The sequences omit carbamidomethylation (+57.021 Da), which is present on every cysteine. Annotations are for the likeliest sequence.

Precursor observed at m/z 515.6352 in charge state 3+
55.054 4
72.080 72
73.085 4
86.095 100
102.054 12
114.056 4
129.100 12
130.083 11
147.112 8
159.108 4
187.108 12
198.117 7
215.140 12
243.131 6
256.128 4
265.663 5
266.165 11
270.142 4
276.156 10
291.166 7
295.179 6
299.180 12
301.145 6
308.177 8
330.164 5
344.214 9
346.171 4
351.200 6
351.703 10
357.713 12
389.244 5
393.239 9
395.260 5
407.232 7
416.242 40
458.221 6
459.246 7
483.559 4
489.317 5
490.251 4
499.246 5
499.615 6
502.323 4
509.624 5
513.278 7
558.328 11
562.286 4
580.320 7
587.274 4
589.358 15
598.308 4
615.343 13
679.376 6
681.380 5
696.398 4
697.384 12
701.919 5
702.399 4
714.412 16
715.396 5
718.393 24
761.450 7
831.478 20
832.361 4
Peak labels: imm V at 72.080, imm V+i at 73.085, imm L/I at 86.095, imm E at 102.054, y1 at 147.112, b2 at 187.108, int. IE-CO at 215.140, int. IE at 243.131, b3-H2O at 256.128, y2 at 276.156, y5^2 at 295.179, b6^2 at 308.177, int. IES at 330.164, int. SSK[Carbamyl] at 346.171, b7^2 at 357.713, y3 at 389.244, y7-H2O^2 at 407.232, y7^2 at 416.242, y4 at 502.323, precursor-H2O^3 at 509.624, b10-H2O^2 at 513.278, b5 at 558.328, y5 at 589.358, b6-NH3 at 598.308, b6 at 615.343, b7-H2O at 696.398, b7-NH3 at 697.384, b7 at 714.412, y6 at 718.393, y7 at 831.478
Candidate: VSSK[Carbamyl]IGVIESLLEK [leaning]; or [Carbamyl]-VSSKIGVIESLLEK [doubtful]
Precursor neutral mass: 1543.884 Da

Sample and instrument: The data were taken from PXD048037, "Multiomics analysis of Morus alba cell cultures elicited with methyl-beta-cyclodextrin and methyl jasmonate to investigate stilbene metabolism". Species: Morus alba. Recorded for this sample: material: suspension culture cells; extract: total protein, phenol extraction, tryptic digest. Protease for the digest: trypsin. Acquired on 6550 iFunnel Q-TOF LC/MS with CID.